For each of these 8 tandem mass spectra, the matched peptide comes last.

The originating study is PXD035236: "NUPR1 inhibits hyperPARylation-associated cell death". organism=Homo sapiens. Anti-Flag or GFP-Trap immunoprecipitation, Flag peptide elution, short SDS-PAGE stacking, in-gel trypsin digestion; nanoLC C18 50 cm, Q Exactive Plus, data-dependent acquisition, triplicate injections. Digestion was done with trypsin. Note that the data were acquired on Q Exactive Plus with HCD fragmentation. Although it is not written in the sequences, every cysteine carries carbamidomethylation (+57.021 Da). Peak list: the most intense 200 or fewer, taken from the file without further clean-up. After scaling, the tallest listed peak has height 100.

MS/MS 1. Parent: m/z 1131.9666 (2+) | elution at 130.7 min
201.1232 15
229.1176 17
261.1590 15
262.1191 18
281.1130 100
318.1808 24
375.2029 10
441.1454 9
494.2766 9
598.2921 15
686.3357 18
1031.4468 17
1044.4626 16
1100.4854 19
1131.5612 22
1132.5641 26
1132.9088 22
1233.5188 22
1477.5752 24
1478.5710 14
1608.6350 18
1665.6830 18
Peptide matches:
#1 VEAKEESEESDEDMGFGLFD, 90%
Calculated mass: 2261.9158 Da
Error: +1.3 ppm
Ion assignments: 281.11: y2; 1477.58: b13; 318.18: int(FGL); 1233.52: b11; 1100.49: b10-H2O; 686.34: b6; 262.12: int(GFG); 1608.64: b14; 229.12: b2; 1031.45: b9; 261.16: int(LF); 598.29: y5; 201.12: a2; 1478.57: b13 iso1; 375.20: int(GFGL)

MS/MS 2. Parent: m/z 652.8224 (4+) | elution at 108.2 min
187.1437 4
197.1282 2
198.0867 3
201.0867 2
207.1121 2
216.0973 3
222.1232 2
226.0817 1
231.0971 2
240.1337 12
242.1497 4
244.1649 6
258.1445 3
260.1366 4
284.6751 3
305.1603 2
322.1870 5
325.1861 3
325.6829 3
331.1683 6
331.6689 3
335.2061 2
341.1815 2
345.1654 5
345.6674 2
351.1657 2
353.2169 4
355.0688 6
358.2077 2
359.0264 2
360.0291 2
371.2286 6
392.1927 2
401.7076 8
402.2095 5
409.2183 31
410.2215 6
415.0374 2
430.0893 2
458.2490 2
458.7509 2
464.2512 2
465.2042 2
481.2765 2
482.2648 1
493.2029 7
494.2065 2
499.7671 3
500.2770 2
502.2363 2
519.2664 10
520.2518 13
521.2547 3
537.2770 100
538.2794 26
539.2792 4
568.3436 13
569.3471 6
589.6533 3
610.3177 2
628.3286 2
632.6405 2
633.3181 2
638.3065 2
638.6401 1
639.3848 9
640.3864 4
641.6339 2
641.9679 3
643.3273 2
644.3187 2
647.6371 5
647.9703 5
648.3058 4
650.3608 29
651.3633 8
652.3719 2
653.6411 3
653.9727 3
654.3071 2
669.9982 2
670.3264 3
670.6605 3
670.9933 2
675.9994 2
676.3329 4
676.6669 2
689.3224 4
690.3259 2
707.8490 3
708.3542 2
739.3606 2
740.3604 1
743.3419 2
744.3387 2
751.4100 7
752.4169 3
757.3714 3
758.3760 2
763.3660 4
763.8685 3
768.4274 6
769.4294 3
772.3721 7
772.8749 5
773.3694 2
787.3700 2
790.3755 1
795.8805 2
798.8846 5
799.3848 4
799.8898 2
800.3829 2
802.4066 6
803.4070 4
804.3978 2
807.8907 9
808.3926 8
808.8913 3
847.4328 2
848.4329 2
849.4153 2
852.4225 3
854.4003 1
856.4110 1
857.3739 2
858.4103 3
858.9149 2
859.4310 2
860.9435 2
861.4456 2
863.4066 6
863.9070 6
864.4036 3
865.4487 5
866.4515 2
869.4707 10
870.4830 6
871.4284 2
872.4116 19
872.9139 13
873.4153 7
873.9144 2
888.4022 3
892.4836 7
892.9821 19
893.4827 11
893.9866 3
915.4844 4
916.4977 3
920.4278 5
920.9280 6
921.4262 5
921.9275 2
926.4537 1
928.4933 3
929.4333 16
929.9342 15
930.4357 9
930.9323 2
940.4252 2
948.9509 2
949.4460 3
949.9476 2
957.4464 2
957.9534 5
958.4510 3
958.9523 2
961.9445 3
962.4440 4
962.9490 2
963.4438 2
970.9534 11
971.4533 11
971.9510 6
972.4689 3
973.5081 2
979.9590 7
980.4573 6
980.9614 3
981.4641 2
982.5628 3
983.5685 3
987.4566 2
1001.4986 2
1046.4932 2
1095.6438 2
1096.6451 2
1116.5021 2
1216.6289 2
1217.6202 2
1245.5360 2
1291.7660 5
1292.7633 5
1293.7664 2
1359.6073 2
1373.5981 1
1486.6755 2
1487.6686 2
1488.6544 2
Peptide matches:
#1 EKLQEEMLQREEAENTLQSFR, 99%
Calculated mass: 2607.2599 Da
Error: +0.2 ppm
Ion assignments: 537.28: y4; 409.22: y3; 650.36: y5; 538.28: y4 iso1; 872.41: b14(2+); 929.43: b15(2+); 929.93: b15(2+) iso1; 872.91: b14(2+) iso1; 520.25: y4-NH3; 240.13: b2-H2O; 971.45: b16-H2O(2+) iso1; 970.95: b16-H2O(2+); 519.27: y4-H2O; 807.89: b13(2+); 930.44: b15(2+) iso2; 651.36: y5 iso1; 808.39: b13(2+) iso1; 751.41: y6; 772.37: b12(2+); 873.42: b14(2+) iso2; 979.96: b16(2+); 980.46: b16(2+) iso1; 863.91: b14-H2O(2+) iso1; 863.41: b14-H2O(2+); 971.95: b16-H2O(2+) iso2; 371.23: b3; 410.22: y3 iso1; 920.93: b15-H2O(2+) iso1; 772.87: b12(2+) iso1; 920.43: b15-H2O(2+); 798.88: b13-H2O(2+); 865.45: y7; 322.19: y2; 921.43: b15-H2O(2+) iso2; 242.15: int(LQ); 763.37: b12-H2O(2+); 799.38: b13-H2O(2+) iso1; 260.14: y4-H2O(2+); 353.22: b3-H2O; 539.28: y4 iso2; 864.40: b14-H2O(2+) iso2; 198.09: int(NT-H2O); 808.89: b13(2+) iso2; 325.68: y5(2+); 216.10: int(NT); 763.87: b12-H2O(2+) iso1; 888.40: b7; 980.96: b16(2+) iso2; 521.25: y4-NH3 iso1; 852.42: y14-NH3(2+); 757.37: b6; 258.14: b2; 707.85: b11(2+); 752.42: y6 iso1; 305.16: y2-NH3; 930.93: b15(2+) iso3; 739.36: b6-H2O; 804.40: y13(2+); 873.91: b14(2+) iso3; 981.46: b16(2+) iso3; 847.43: y7-H2O; 481.28: b4-H2O; 848.43: y7-H2O iso1; 921.93: b15-H2O(2+) iso3; 643.33: b10(2+); 1046.49: y17-H2O(2+); 652.37: y5 iso2; 201.09: int(EA); 799.89: b13-H2O(2+) iso2; 628.33: b5; 610.32: b5-H2O; 866.45: y7 iso1; 758.38: b6 iso1; 795.88: y13-NH3(2+); 392.19: y3-NH3; 708.35: b11(2+) iso1; 1001.50: b8; 926.45: y15(2+); 482.26: b4-NH3; 740.36: b6-H2O iso1
Looks chimeric with: VAPEEHPVLLTEAPLNPK/3 at m/z 652.03, with 244.16: y2; 358.21: y3; 568.34: y5; 639.38: y6; 768.43: y7; 859.43: b8; 869.47: y8; 1095.64: y10; 1291.77: y12

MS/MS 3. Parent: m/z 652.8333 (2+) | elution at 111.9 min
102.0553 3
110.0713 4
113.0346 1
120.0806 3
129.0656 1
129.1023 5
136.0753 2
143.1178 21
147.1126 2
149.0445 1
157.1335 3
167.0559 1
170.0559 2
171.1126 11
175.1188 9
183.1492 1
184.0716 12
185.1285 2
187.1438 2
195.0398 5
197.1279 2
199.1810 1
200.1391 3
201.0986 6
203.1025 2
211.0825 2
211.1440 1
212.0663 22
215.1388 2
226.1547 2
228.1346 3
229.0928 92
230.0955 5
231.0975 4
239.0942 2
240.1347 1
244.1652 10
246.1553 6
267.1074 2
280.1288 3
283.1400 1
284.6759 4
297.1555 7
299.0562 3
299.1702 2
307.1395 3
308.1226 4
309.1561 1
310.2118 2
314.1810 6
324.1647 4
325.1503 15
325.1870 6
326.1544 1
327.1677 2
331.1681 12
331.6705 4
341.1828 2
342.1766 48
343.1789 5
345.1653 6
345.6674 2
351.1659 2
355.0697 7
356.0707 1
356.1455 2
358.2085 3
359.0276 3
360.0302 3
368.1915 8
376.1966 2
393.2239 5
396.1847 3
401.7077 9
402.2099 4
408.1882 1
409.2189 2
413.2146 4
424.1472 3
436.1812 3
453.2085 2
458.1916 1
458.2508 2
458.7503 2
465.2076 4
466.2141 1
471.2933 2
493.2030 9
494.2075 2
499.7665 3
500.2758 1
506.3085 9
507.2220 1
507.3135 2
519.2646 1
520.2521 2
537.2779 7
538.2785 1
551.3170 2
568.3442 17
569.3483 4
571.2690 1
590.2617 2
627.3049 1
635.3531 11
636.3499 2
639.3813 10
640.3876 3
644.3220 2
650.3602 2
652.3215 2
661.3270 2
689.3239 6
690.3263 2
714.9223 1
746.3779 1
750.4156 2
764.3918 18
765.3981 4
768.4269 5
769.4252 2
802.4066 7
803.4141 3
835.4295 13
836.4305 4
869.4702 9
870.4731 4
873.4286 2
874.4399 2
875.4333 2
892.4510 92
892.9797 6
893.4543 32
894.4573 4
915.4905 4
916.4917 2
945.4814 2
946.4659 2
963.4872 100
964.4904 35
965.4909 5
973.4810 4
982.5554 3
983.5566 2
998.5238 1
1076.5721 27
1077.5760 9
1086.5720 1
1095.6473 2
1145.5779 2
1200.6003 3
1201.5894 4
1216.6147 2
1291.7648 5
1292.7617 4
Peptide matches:
#1 NNLAGAEELFAR, 99%
Calculated mass: 1303.6521 Da
Error: -0.0 ppm
Ion assignments: 963.49: y9; 892.45: y8; 229.09: b2; 342.18: b3; 964.49: y9 iso1; 893.45: y8 iso1; 1076.57: y10; 212.07: b2-NH3; 764.39: y6; 325.15: b3-NH3; 835.43: y7; 635.35: y5; 175.12: y1; 1077.58: y10 iso1; 506.31: y4; 201.10: a2; 246.16: y2; 314.18: a3; 393.22: y3; 343.18: b3 iso1; 230.10: b2 iso1; 965.49: y9 iso2; 765.40: y6 iso1; 894.46: y8 iso2; 324.16: b3-H2O; 413.21: b4; 836.43: y7 iso1; 120.08: imm. F; 228.13: int(NL); 102.06: imm. E; 200.14: int(NL-CO); 396.18: b4-NH3; 157.13: int(LA-CO); 874.44: y8-H2O; 644.32: precursor-NH3(2+); 185.13: int(LA); 211.08: b2-H2O; 945.48: y9-H2O; 507.31: y4 iso1; 453.21: b5-NH3; 376.20: y3-NH3; 299.17: int(NLA); 946.47: y9-NH3; 746.38: y6-H2O; 326.15: b3-NH3 iso1; 129.07: int(AG)
Looks chimeric with: VAPEEHPVLLTEAPLNPK/3 at m/z 652.03, with 147.11: y1; 171.11: b2; 244.17: y2; 358.21: y3; 471.29: y4; 568.34: y5; 639.38: y6; 768.43: y7; 869.47: y8; 982.56: y9; 1291.76: y12

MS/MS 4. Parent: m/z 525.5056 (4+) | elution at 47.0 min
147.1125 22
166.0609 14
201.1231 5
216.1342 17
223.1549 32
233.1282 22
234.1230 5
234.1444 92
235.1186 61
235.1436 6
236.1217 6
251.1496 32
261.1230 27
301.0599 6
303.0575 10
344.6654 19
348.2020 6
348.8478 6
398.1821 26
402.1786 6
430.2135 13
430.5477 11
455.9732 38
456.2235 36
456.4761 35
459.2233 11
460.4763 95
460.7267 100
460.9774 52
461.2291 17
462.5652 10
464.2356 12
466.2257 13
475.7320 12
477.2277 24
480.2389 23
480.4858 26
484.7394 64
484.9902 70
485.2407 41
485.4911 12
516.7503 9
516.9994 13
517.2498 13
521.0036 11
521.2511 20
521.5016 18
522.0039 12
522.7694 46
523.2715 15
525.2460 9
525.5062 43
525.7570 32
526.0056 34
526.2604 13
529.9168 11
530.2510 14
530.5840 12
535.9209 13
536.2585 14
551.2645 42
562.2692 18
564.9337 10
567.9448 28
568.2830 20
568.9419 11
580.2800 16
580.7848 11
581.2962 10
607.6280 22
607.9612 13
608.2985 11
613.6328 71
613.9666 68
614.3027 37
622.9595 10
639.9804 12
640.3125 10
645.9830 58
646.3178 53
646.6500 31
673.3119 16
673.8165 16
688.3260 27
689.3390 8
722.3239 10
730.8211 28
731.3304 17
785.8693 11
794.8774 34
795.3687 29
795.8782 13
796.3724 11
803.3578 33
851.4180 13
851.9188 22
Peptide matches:
#1 YPHIKDGEDLKDHSTESK, 99%
Calculated mass: 2097.9967 Da
Error: -1.6 ppm
Ion assignments: 460.73: y16(4+) iso1; 460.48: y16(4+); 234.14: y2; 613.63: y16(3+); 484.99: y17(4+) iso1; 613.97: y16(3+) iso1; 484.74: y17(4+); 235.12: int(PH); 645.98: y17(3+); 646.32: y17(3+) iso1; 460.98: y16(4+) iso2; 522.77: y9(2+); 525.51: precursor(4+); 551.26: y5; 485.24: y17(4+) iso2; 614.30: y16(3+) iso2; 794.88: y14(2+); 526.01: precursor(4+) iso2; 803.36: y7; 223.15: int(HI-CO); 251.15: int(HI); 525.76: precursor(4+) iso1; 646.65: y17(3+) iso2; 730.82: y13(2+); 567.94: y15(3+); 688.33: y6; 261.12: b2; 398.18: b3; 233.13: a2; 147.11: y1; 851.92: y15(2+) iso1; 568.28: y15(3+) iso1; 521.25: precursor-NH3(4+); 344.67: y6(2+); 521.50: precursor-NH3(4+) iso1; 461.23: y16(4+) iso3; 216.13: y2-H2O; 673.31: y12(2+); 580.28: y10(2+); 673.82: y12(2+) iso1; 523.27: y9(2+) iso1; 530.25: y14(3+); 466.23: y8(2+); 851.42: y15(2+); 526.26: precursor(4+) iso3; 530.58: y14(3+) iso1; 464.24: y4; 485.49: y17(4+) iso3; 580.78: y10(2+) iso1; 785.87: y14-H2O(2+); 521.00: precursor-H2O(4+); 402.18: y7(2+); 348.20: int(PHI); 348.85: y9(3+); 236.12: int(PH) iso1

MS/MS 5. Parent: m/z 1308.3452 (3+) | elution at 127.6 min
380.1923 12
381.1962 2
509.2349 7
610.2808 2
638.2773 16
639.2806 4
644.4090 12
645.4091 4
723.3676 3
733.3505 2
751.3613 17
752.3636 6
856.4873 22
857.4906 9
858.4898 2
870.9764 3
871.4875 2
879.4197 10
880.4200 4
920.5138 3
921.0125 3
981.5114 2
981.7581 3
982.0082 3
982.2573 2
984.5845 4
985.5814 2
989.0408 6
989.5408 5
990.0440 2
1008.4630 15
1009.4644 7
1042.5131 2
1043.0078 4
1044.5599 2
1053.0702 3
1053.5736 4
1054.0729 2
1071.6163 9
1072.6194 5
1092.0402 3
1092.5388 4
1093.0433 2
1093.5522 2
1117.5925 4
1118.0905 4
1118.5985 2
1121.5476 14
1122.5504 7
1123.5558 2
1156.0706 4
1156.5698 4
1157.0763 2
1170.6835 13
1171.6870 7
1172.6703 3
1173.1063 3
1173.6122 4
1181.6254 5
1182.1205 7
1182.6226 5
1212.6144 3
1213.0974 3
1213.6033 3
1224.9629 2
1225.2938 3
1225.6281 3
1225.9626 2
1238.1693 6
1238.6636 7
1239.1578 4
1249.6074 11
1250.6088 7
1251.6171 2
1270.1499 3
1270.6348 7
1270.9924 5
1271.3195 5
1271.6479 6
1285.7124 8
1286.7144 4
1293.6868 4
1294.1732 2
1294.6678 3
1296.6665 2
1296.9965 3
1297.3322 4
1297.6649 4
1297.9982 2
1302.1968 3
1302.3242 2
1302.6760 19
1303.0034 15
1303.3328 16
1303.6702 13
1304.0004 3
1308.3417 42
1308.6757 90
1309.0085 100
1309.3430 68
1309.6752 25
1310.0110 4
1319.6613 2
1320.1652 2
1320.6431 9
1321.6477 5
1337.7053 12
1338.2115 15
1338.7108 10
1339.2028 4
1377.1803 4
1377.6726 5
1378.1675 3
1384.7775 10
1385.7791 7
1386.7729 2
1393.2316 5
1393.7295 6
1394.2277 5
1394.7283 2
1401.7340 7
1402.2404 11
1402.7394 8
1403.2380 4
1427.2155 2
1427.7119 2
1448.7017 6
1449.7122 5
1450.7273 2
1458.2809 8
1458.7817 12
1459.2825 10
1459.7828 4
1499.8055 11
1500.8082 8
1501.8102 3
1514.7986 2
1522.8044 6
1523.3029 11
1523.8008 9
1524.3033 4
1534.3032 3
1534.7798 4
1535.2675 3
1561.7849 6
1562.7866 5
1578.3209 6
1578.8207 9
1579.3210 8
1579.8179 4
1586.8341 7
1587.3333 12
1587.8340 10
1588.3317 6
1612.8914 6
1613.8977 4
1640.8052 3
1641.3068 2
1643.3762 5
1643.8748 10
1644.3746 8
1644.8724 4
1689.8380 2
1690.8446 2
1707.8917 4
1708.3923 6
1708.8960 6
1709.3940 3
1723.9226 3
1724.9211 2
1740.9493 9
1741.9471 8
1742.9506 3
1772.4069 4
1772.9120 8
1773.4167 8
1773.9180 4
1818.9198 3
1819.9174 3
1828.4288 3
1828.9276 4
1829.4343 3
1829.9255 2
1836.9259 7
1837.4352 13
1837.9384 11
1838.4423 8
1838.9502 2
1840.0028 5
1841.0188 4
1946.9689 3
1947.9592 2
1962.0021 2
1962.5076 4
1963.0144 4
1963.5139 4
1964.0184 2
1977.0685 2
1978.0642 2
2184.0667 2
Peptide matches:
#1 LHEEEIQELQAQIQEQHVQIDVDVSKPDLTAALR, 99%
Calculated mass: 3922.0072 Da
Error: +1.7 ppm
Ion assignments: 1309.01: precursor(3+) iso2; 1308.68: precursor(3+) iso1; 1309.34: precursor(3+) iso3; 1308.34: precursor(3+); 856.49: y8; 1302.68: precursor-NH3(3+); 751.36: b6; 638.28: b5; 1303.33: precursor-NH3(3+) iso2; 1338.21: y24(2+) iso1; 1303.00: precursor-NH3(3+) iso1; 1008.46: b8; 1121.55: b9; 1303.67: precursor-NH3(3+) iso3; 1170.68: y11; 1837.44: y32(2+) iso1; 644.41: y6; 380.19: b3; 1458.78: y26(2+) iso1; 1337.71: y24(2+); 1587.33: y28(2+) iso1; 1402.24: y25(2+) iso1; 1523.30: y27(2+) iso1; 1249.61: b10; 1837.94: y32(2+) iso2; 1499.81: y14; 1338.71: y24(2+) iso2; 1459.28: y26(2+) iso2; 1587.83: y28(2+) iso2; 879.42: b7; 1384.78: y13; 1643.87: y29(2+) iso1; 1523.80: y27(2+) iso2; 1740.95: y16; 1320.64: b11; 857.49: y8 iso1; 1578.82: y28-NH3(2+) iso1; 1071.62: y10; 1838.44: y32(2+) iso3; 1285.71: y12; 1458.28: y26(2+); 1644.37: y29(2+) iso2; 1772.91: y31(2+) iso1; 1402.74: y25(2+) iso2; 1741.95: y16 iso1; 1579.32: y28-NH3(2+) iso2; 1500.81: y14 iso1; 1773.42: y31(2+) iso2; 1586.83: y28(2+); 1182.12: y21(2+) iso1; 509.23: b4; 1171.69: y11 iso1; 1009.46: b8 iso1; 1238.66: y22(2+) iso1; 1122.55: b9 iso1; 1401.73: y25(2+); 1250.61: b10 iso1; 1836.93: y32(2+); 1385.78: y13 iso1; 1522.80: y27(2+); 1578.32: y28-NH3(2+); 1393.73: y25-NH3(2+) iso1; 1708.90: y30(2+) iso2; 1448.70: b12; 752.36: b6 iso1; 1588.33: y28(2+) iso3; 1612.89: y15; 1708.39: y30(2+) iso1; 989.04: y18(2+); 1238.17: y22(2+); 1561.78: b13; 1393.23: y25-NH3(2+); 1643.38: y29(2+); 1072.62: y10 iso1; 1181.63: y21(2+); 1321.65: b11 iso1; 1394.23: y25-NH3(2+) iso2; 1840.00: y17; 1377.67: b23(2+) iso1; 1182.62: y21(2+) iso2; 989.54: y18(2+) iso1; 1449.71: b12 iso1; 1562.79: b13 iso1; 1293.69: y23-NH3(2+); 639.28: b5 iso1; 1962.51: precursor(2+) iso1; 1828.93: y32-NH3(2+) iso1; 1613.90: y15 iso1; 1286.71: y12 iso1; 1156.57: b19(2+) iso1; 1963.51: precursor(2+) iso3; 1239.16: y22(2+) iso2; 1773.92: y31(2+) iso3; 1092.54: b18(2+) iso1; 1707.89: y30(2+); 1772.41: y31(2+); 1339.20: y24(2+) iso3; 1377.18: b23(2+); 1403.24: y25(2+) iso3; 1579.82: y28-NH3(2+) iso3; 1459.78: y26(2+) iso3; 1644.87: y29(2+) iso3; 1524.30: y27(2+) iso3; 1173.61: y21-NH3(2+) iso1; 984.58: y9; 880.42: b7 iso1; 1117.59: y20(2+); 1963.01: precursor(2+) iso2; 1156.07: b19(2+); 1841.02: y17 iso1; 1043.01: b17(2+) iso1; 645.41: y6 iso1; 1053.57: y19(2+) iso1; 1118.09: y20(2+) iso1; 1828.43: y32-NH3(2+); 1092.04: b18(2+); 1742.95: y16 iso2; 870.98: y16(2+); 1225.29: y32(3+) iso1; 1212.61: b20(2+); 1723.92: y16-NH3; 1378.17: b23(2+) iso2; 1225.63: y32(3+) iso2; 1829.43: y32-NH3(2+) iso2; 723.37: a6; 1302.20: y23(2+); 920.51: y17(2+); 1709.39: y30(2+) iso3; 1173.11: y21-NH3(2+); 1501.81: y14 iso2; 1053.07: y19(2+); 921.01: y17(2+) iso1; 1157.08: b19(2+) iso2; 1118.60: y20(2+) iso2; 1450.73: b12 iso2; 1042.51: b17(2+); 1386.77: y13 iso2; 1225.96: y32(3+) iso3; 1962.00: precursor(2+); 1690.84: b14 iso1; 1978.06: y18 iso1; 1689.84: b14; 1977.07: y18; 1044.56: y19-NH3(2+); 1123.56: b9 iso2; 1320.17: b22(2+) iso1; 990.04: y18(2+) iso2; 1251.62: b10 iso2; 1394.73: y25-NH3(2+) iso3; 1724.92: y16-NH3 iso1; 610.28: a5; 1224.96: y32(3+); 1319.66: b22(2+); 1093.04: b18(2+) iso2; 858.49: y8 iso2; 381.20: b3 iso1; 1093.55: a9; 733.35: b6-H2O; 985.58: y9 iso1; 1829.93: y32-NH3(2+) iso3; 1054.07: y19(2+) iso2

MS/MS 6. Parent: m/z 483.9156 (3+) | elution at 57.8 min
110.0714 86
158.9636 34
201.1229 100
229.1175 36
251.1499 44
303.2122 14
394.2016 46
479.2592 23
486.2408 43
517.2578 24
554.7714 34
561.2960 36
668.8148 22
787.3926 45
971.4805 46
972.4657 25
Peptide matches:
#1 DLLHPSPEEEKR, 99%
Calculated mass: 1448.7260 Da
Error: -0.7 ppm
Ion assignments: 201.12: a2; 110.07: imm. H; 971.48: y8; 394.20: y6(2+); 787.39: y6; 251.15: int(LH); 486.24: y8(2+); 229.12: b2; 561.30: y4; 554.77: y9(2+); 479.26: b4; 303.21: y2

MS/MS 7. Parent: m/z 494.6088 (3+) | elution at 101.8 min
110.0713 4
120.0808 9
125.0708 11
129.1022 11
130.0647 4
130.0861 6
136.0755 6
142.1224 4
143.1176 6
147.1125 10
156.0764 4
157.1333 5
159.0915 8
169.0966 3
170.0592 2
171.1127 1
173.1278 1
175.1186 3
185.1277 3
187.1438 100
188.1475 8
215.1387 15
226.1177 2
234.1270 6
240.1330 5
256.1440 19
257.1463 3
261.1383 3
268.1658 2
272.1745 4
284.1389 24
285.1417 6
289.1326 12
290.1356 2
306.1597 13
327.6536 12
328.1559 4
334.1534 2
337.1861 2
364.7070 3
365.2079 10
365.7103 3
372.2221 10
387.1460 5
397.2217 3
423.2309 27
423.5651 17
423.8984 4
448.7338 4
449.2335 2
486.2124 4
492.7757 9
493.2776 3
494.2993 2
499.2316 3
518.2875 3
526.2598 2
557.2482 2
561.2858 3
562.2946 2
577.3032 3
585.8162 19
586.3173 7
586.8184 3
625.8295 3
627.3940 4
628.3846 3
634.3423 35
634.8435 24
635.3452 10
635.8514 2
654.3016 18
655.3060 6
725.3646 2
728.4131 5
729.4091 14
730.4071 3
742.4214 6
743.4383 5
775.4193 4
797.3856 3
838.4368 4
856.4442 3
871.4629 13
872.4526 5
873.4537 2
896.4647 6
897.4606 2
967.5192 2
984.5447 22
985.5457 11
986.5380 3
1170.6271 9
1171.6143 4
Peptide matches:
#1 TIPWLEDRVPQK, 99%
Calculated mass: 1480.8038 Da
Error: +0.5 ppm
Ion assignments: 187.14: a2; 634.34: y10(2+); 423.23: y10(3+); 284.14: int(PW); 634.84: y10(2+) iso1; 984.54: y8; 585.82: y9(2+); 256.14: int(PW-CO); 423.57: y10(3+) iso1; 215.14: b2; 871.46: y7; 985.55: y8 iso1; 129.10: y1-H2O; 635.35: y10(2+) iso2; 147.11: y1; 372.22: y3; 492.78: y8(2+); 1170.63: y9; 159.09: imm. W; 188.15: a2 iso1; 586.32: y9(2+) iso1; 130.09: y1-NH3; 285.14: int(PW) iso1; 742.42: y6; 627.39: y5; 423.90: y10(3+) iso2; 493.28: y8(2+) iso1; 397.22: int(IPW); 625.83: y10-NH3(2+); 577.30: y9-NH3(2+); 586.82: y9(2+) iso2; 257.15: int(PW-CO) iso1; 967.52: y8-NH3; 226.12: int(PQ); 635.85: y10(2+) iso3

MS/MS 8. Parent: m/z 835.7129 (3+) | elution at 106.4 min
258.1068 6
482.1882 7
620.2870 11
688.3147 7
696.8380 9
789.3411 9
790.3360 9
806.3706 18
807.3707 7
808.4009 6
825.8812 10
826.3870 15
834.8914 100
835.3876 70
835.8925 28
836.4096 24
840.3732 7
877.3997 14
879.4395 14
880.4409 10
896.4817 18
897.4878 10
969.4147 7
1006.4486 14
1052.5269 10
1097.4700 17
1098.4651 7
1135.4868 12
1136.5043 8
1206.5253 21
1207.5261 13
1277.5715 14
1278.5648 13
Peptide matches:
#1 EPSDAKTEEQIAAEEAWNETEK, 90%
Calculated mass: 2504.1191 Da
Error: -0.9 ppm
Ion assignments: 1206.53: y10; 806.37: y6; 1097.47: b10-H2O; 877.40: y7; 1277.57: y11; 1006.45: y8; 1278.56: y11 iso1; 1207.53: y10 iso1; 1135.49: y9; 620.29: y5; 789.34: y6-NH3; 482.19: b5-H2O; 969.41: b9-H2O; 807.37: y6 iso1; 840.37: b8-H2O; 1098.47: b10-H2O iso1; 258.11: int(EQ)